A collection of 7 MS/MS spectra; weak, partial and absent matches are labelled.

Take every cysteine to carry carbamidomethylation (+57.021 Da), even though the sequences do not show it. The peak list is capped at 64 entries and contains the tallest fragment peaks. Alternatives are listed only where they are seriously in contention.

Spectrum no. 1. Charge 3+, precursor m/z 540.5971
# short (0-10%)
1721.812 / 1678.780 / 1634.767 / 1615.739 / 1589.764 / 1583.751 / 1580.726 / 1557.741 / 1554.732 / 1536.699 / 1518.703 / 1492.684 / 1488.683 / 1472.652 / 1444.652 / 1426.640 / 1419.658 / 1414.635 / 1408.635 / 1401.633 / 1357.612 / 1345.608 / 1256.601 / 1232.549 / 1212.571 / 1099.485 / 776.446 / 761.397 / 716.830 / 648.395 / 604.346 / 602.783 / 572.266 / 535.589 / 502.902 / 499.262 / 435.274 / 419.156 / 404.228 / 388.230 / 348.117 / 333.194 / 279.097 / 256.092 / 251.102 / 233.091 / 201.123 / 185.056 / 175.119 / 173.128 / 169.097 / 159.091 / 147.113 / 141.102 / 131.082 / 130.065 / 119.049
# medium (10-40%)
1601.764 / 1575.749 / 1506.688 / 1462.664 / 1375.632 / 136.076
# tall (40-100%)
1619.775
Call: LSYLSGVTIMEAAAR with a calcium ion in place of two protons (+37.947 Da); the site is not settled (30%)
Precursor neutral mass: 1618.769 Da
Marked peaks: 136.076 -> immonium Y | 173.128 -> a2 | 175.119 -> y1 | 201.123 -> b2 | 388.230 -> y4 | 502.902 -> y14^3 | 572.266 -> y11^2 | 1232.549 -> b11 | 1256.601 -> y12 | 1401.633 -> y13-H2O | 1419.658 -> y13 | 1488.683 -> y14-H2O | 1506.688 -> y14 | 1619.775 -> precursor

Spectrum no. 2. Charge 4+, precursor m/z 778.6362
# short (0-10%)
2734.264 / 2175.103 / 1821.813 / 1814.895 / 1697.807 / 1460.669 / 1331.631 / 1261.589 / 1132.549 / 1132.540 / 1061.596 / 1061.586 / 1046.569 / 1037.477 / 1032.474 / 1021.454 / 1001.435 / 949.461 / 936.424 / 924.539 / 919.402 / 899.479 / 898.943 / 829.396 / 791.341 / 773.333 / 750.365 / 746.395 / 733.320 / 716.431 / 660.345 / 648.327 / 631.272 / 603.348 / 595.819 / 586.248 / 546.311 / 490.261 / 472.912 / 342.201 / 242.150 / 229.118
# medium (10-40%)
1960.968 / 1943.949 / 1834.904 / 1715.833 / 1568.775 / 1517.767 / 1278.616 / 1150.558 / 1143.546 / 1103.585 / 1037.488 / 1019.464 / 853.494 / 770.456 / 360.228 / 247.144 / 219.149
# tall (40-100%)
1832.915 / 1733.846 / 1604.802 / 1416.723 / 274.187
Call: VFIWNM[Oxidation]ETLQVESTPEEHAHIITDVR with an M+1 precursor (98%)
Modifications: oxidation on M6
Elemental formula: C138H212N36O44S
Calculated mass: 3109.5179 Da
Precursor neutral mass: 3110.516 Da (M+1 peak)
Marked peaks: 219.149 -> a2 | 229.118 -> internal VE | 242.150 -> internal LQ | 247.144 -> b2 | 274.187 -> y2 | 360.228 -> b3 | 472.912 -> y12^3 | 490.261 -> y4 | 546.311 -> b4 | 595.819 -> y10^2 | 603.348 -> y5 | 660.345 -> b5 | 716.431 -> y6 | 853.494 -> y7 | 919.402 -> b7-NH3 | 936.424 -> b7 | 1019.464 -> b8-H2O | 1037.477 -> b8 | 1061.586 -> y9 | 1132.549 -> b9-H2O | 1150.558 -> b9 | 1261.589 -> b10-NH3 | 1278.616 -> b10 | 1416.723 -> y12 | 1517.767 -> y13 | 1604.802 -> y14 | 1715.833 -> y15-H2O | 1733.846 -> y15 | 1814.895 -> y16-H2O | 1832.915 -> y16 | 1943.949 -> y17-NH3 | 1960.968 -> y17 | 2175.103 -> y19 | 2734.264 -> y23-NH3

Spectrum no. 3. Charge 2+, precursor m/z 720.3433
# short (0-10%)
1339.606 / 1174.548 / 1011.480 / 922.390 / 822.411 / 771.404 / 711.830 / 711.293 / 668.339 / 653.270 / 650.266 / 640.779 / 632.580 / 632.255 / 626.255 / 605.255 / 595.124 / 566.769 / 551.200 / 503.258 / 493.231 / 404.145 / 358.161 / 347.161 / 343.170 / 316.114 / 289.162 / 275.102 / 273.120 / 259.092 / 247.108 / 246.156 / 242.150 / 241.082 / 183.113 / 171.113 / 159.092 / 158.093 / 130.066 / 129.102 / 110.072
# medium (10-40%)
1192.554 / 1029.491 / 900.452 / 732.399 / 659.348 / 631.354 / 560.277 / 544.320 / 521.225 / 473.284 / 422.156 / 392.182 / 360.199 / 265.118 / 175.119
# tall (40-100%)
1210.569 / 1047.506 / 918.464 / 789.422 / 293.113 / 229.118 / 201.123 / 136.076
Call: VEYEEGTSAIANR with an M+1 precursor (99%)
Modifications: none
Elemental formula: C60H95N17O24
Calculated mass: 1437.6736 Da
Precursor neutral mass: 1438.672 Da (M+1 peak)
Marked peaks: 136.076 -> immonium Y | 158.093 -> y1-NH3 | 175.119 -> y1 | 201.123 -> a2 | 229.118 -> b2 | 241.082 -> internal EE-H2O | 259.092 -> internal EE | 265.118 -> internal EY-CO | 275.102 -> internal EY-H2O | 289.162 -> y2 | 293.113 -> internal EY | 316.114 -> internal EEG | 343.170 -> y3-NH3 | 360.199 -> y3 | 392.182 -> b3 | 404.145 -> internal EYE-H2O | 422.156 -> internal EYE | 473.284 -> y4 | 493.231 -> a4 | 521.225 -> b4 | 544.320 -> y5 | 551.200 -> internal EYEE | 631.354 -> y6 | 632.255 -> b5-H2O | 650.266 -> b5 | 732.399 -> y7 | 771.404 -> y8-H2O | 789.422 -> y8 | 900.452 -> y9-H2O | 918.464 -> y9 | 1029.491 -> y10-H2O | 1047.506 -> y10 | 1192.554 -> y11-H2O | 1210.569 -> y11 | 1339.606 -> y12

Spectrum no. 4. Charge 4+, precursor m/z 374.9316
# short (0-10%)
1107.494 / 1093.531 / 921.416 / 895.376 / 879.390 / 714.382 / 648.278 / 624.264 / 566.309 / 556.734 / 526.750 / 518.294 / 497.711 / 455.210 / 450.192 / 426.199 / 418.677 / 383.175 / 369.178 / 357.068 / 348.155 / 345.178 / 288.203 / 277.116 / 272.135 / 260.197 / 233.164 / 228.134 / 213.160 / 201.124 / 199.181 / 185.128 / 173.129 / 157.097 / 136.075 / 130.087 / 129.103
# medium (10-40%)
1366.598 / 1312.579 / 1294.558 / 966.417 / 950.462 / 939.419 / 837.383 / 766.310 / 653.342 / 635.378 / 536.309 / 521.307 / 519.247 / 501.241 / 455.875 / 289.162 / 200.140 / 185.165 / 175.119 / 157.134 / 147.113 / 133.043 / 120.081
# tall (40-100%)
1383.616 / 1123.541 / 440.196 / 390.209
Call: LASINVENVETNR with a calcium ion in place of two protons (+37.947 Da) (unlocalised) (90%)
Precursor neutral mass: 1495.697 Da
Marked peaks: 157.134 -> a2 | 175.119 -> y1 | 185.128 -> b2 | 272.135 -> y2-NH3 | 289.162 -> y2 | 390.209 -> y3 | 501.241 -> y4-H2O | 519.247 -> y4 | 556.734 -> y9^2 | 648.278 -> y11-NH3^2 | 879.390 -> b8 | 1107.494 -> b10 | 1294.558 -> y11-H2O | 1312.579 -> y11 | 1366.598 -> y12-NH3 | 1383.616 -> y12

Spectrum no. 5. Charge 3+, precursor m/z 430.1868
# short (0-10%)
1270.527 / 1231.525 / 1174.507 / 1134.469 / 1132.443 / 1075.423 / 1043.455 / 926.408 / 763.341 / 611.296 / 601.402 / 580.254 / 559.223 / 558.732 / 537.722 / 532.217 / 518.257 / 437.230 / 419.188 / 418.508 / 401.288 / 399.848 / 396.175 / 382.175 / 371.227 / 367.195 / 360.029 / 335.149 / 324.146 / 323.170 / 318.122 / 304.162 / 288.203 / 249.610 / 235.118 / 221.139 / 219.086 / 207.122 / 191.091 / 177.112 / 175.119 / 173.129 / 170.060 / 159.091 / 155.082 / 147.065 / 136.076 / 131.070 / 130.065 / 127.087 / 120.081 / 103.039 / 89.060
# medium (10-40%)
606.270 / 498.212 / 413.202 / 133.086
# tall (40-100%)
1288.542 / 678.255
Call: GPALWDIYCR + a calcium ion in place of two protons (+37.947 Da) (site open) (90%)
Precursor neutral mass: 1287.539 Da
Marked peaks: 127.087 -> a2 | 136.076 -> immonium Y | 155.082 -> b2 | 159.091 -> immonium W | 175.119 -> y1 | 249.610 -> y3^2 | 318.122 -> y2-NH3 | 335.149 -> y2 | 498.212 -> y3 | 532.217 -> y7^2 | 558.732 -> y8-H2O^2 | 559.223 -> y8-NH3^2 | 611.296 -> y4 | 678.255 -> b6 | 1134.469 -> y8 | 1231.525 -> y9 | 1288.542 -> precursor

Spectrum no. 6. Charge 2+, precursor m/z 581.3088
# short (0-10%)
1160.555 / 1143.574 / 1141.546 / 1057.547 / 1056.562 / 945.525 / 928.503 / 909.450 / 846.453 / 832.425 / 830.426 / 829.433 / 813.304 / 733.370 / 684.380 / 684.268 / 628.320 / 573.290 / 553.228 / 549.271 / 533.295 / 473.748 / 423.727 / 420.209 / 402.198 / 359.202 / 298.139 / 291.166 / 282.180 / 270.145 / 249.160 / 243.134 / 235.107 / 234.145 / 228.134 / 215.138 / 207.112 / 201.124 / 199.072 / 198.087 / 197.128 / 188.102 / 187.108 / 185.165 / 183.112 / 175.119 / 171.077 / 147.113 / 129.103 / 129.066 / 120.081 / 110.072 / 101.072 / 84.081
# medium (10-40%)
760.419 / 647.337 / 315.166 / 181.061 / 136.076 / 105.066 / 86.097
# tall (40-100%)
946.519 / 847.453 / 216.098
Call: SQVSLNIEGSK (99%)
Modifications: none
Elemental formula: C48H84N14O19
Calculated mass: 1160.6037 Da
Error: -0.6 ppm
Precursor neutral mass: 1160.603 Da
Marked peaks: 84.081 -> immonium K-NH3 | 86.097 -> immonium L/I | 101.072 -> immonium Q | 129.103 -> y1-H2O | 147.113 -> y1 | 183.112 -> internal SL-H2O | 187.108 -> internal VS | 188.102 -> a2 | 198.087 -> b2-H2O | 199.072 -> b2-NH3 | 201.124 -> internal SL | 215.138 -> internal IE-CO | 216.098 -> b2 | 228.134 -> internal QV | 234.145 -> y2 | 243.134 -> internal IE | 291.166 -> y3 | 298.139 -> b3-NH3 | 315.166 -> b3 | 402.198 -> b4 | 420.209 -> y4 | 533.295 -> y5 | 647.337 -> y6 | 760.419 -> y7 | 830.426 -> y8-NH3 | 847.453 -> y8 | 928.503 -> y9-H2O | 946.519 -> y9 | 1056.562 -> y10-H2O | 1057.547 -> y10-NH3

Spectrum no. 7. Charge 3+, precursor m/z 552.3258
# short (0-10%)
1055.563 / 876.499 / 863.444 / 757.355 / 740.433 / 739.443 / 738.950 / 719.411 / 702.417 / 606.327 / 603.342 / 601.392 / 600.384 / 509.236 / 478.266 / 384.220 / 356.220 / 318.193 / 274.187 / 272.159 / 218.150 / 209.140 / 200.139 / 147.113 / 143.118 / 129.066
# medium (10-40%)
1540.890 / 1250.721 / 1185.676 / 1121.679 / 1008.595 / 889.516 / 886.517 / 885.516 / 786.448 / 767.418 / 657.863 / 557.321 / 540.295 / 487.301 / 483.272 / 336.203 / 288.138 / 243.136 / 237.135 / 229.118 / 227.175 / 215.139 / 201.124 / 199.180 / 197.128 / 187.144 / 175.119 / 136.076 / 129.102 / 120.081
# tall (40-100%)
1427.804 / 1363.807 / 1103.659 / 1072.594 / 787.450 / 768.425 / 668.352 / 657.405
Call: ILLELPTSM[Oxidation]VRPLR with an M+1 precursor (95%)
Modifications: oxidation on M9
Elemental formula: C74H132N20O20S
Calculated mass: 1652.9647 Da
Precursor neutral mass: 1653.956 Da (M+1 peak)
Marked peaks: 175.119 -> y1 | 199.180 -> a2 | 227.175 -> b2 | 356.220 -> internal LLE | 657.863 -> y11^2 | 740.433 -> b13^2 | 1008.595 -> y9-CH4SO | 1055.563 -> y9-NH3 | 1072.594 -> y9 | 1121.679 -> y10-CH4SO | 1185.676 -> y10 | 1250.721 -> y11-CH4SO | 1363.807 -> y12-CH4SO | 1427.804 -> y12 | 1540.890 -> y13

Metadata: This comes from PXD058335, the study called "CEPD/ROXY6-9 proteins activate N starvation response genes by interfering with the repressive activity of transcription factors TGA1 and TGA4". The sample material stems from Arabidopsis thaliana. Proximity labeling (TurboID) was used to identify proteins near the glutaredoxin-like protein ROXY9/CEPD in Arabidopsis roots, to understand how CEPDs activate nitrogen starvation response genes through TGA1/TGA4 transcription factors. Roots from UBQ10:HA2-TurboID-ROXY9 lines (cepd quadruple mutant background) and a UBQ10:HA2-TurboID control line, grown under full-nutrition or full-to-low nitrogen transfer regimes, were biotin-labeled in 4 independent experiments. enzyme=trypsin. Acquisition instrument: Q Exactive HF. Processing: isotope clusters collapsed and converted to charge 1; other peaks left as measured.